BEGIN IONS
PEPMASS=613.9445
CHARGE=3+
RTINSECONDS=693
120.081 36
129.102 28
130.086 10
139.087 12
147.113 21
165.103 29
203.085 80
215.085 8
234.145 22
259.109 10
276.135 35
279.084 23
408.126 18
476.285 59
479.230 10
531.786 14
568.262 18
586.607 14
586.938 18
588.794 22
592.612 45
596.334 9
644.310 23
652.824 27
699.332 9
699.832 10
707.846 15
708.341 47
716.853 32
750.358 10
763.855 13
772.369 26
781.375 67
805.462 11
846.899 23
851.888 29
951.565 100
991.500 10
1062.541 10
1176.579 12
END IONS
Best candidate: M(ox)MEQQNAQIRDNMSK
Confidence in the match: 85%
Alternative assignments: MM(ox)EQQNAQIRDNMSK, 10%
PTMs: oxidation on M1
Bond coverage: 11 of 14
Source protein: Iron-sulfur cluster carrier protein (MMP0704, Q6LZC5)
Location: 24-38
Annotation, assuming the first:
y13++ 781.38
y12-NH3++ 708.34
p-CH4SO+++ 592.61
y12++ 716.85
y1-H2O 129.10
y11++ 652.82
y13-H2O++ 772.37
y11-NH3++ 644.31
y14++ 846.90
b2 279.08
y2 234.15
y10++ 588.79
y1 147.11
b3 408.13
y12-H2O++ 707.85
y10 1176.58
y1-NH3 130.09
y6 750.36
y4 479.23
y8 991.50
y9 1062.54
b2-CH4SO 215.09

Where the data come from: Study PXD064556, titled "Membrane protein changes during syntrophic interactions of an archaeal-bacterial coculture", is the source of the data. Organisms in this study: Nitratidesulfovibrio vulgaris str. Hildenborough and Methanococcus maripaludis S2. Conditions of this sample: treatment: monoculture; material: whole cells; medium: CCMA medium, anaerobic, 37 °C; time: stationary phase. Digestion enzyme: trypsin. Which instrument and fragmentation? Orbitrap Exploris 480 and HCD.